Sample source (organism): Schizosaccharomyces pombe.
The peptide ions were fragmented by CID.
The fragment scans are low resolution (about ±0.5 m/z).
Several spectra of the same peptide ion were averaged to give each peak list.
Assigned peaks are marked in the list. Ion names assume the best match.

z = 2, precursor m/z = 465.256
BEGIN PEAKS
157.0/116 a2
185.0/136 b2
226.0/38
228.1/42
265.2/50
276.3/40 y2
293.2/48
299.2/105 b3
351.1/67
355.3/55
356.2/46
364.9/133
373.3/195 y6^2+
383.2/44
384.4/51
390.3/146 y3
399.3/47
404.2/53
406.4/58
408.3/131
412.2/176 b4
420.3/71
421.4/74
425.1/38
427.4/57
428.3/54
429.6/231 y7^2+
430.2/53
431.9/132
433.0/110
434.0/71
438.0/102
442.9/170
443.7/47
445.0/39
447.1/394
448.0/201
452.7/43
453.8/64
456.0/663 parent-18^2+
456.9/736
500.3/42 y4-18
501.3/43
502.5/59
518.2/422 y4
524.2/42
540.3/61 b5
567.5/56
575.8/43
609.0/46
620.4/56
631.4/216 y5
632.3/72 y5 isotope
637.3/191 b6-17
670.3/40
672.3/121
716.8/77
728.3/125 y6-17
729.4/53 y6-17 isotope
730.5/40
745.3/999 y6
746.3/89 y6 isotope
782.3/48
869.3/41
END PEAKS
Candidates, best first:
1. AINIQNEK	99%
Chemical formula: C39H68N12O14 | Monoisotopic mass: 928.4978 Da | Bonds covered: 6 of 7 | Taxon: Schizosaccharomyces pombe